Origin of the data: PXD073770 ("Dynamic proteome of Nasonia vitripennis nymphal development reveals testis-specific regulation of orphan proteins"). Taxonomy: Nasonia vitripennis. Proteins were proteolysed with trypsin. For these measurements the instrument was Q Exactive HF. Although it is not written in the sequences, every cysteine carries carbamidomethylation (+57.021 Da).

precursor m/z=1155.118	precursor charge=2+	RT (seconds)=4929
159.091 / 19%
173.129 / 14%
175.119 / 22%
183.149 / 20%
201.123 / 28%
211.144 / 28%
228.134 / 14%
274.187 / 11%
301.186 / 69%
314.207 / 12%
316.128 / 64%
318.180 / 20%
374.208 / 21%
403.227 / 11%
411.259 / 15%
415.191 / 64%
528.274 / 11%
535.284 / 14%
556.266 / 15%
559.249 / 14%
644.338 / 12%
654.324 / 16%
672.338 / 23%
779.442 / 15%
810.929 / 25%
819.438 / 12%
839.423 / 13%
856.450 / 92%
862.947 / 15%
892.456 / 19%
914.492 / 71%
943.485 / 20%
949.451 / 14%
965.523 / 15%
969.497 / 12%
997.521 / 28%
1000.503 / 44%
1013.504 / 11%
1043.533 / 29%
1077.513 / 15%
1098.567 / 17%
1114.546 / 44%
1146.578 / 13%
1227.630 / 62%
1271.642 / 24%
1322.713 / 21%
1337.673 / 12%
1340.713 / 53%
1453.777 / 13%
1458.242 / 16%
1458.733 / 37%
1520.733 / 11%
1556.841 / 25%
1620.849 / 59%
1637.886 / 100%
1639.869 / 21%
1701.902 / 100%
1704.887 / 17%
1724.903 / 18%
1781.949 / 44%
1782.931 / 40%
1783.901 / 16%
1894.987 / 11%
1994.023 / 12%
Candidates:
  WEVIGSPSIILNGSPGSSLNPGK (90%)
Molecular formula: C103H165N27O33 | Bonds covered: 13 of 22 | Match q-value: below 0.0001 | Protein: G domain-containing protein (107980959, A0A7M7J2Y3) | Residues: 599-621 | Species: Nasonia vitripennis | Neutral mass: 2308.221 Da | Residues the ladder does not order: W1-E2, P7-I9, P15-L19, P21-K23
Interpreted peaks:
301.186	y3
856.450	y9
943.485	y10
1000.503	y11
1114.546	y12
1227.630	y13
1340.713	y14
1637.886	y17
819.438	y17²⁺
1724.903	y18
862.947	y18²⁺
1781.949	y19
316.128	b2
415.191	b3
528.274	b4
672.338	b6
969.497	b9
1453.777	b14
1894.987	b19
839.423	y9-NH3
1322.713	y14-H2O
1620.849	y17-NH3
810.929	y17-NH3²⁺
654.324	b6-H2O
644.338	a6
1146.578	prec-NH3²⁺
173.129	SI-CO internal
201.123	SI internal
228.134	LN internal
314.207	SII internal
411.259	PSII internal
159.091	immonium W